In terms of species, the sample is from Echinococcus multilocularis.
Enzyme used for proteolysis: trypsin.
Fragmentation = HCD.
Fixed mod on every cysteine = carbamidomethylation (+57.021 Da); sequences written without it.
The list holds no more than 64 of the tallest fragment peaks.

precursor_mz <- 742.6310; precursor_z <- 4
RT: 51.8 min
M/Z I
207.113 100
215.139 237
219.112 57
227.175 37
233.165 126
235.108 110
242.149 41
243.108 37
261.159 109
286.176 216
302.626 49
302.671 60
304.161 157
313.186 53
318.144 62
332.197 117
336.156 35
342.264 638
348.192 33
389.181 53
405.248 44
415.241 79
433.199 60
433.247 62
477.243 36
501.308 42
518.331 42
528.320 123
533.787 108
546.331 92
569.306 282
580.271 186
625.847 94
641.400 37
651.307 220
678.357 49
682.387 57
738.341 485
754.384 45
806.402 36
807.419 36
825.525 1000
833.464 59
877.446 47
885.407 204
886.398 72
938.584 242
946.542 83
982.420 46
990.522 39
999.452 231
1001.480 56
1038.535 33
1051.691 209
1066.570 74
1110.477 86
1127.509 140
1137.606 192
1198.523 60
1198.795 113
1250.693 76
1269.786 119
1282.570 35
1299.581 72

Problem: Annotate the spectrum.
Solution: a2 (233.165), b2 (261.159), y2 (304.161), int. QAI (313.186), int. YAT-H2O (318.144), int. YAT (336.156), int. LAY (348.192), y3 (433.199), b9++ (533.787), b10++ (569.306), y4 (580.271), b11++ (625.847), y5 (651.307), b12++ (682.387), y6 (738.341), b6 (754.384), b7-H2O (807.419), y7 (885.407), y8-NH3 (982.420), y8 (999.452), b9 (1066.570), y9-NH3 (1110.477), y9 (1127.509), b10 (1137.606), b11 (1250.693), y11-NH3 (1282.570), y11 (1299.581)

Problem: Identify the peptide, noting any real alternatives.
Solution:
#1 FLEVHQAIQALLAYATAQNFSAFEER: 99%

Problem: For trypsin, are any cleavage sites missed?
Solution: No, none.

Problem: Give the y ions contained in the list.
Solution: y2, y3, y4, y5, y6, y7, y8, y9 and y11.